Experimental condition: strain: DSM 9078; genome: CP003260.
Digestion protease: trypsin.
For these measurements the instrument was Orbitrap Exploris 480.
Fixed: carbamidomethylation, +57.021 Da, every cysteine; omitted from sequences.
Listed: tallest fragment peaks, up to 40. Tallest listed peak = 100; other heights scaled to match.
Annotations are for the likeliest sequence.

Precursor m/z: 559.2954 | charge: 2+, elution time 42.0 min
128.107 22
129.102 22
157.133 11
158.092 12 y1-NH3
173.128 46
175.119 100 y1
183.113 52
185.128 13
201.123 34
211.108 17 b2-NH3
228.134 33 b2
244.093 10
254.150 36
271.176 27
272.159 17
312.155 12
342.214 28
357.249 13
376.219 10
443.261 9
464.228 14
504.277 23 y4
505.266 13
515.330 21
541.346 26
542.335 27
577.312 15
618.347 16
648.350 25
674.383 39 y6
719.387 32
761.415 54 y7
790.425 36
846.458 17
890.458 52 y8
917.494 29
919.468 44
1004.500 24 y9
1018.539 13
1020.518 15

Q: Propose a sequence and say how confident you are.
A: LNESGLSLER (near certain, 99%)
Further peaks fit a co-eluting peptide: VTEAAALMASR/2 at m/z 560.29, with b2 (201.12), y4 (464.23), y5 (577.31), y6 (648.35), y7 (719.39), y8 (790.43), y9 (919.47), y10 (1020.52)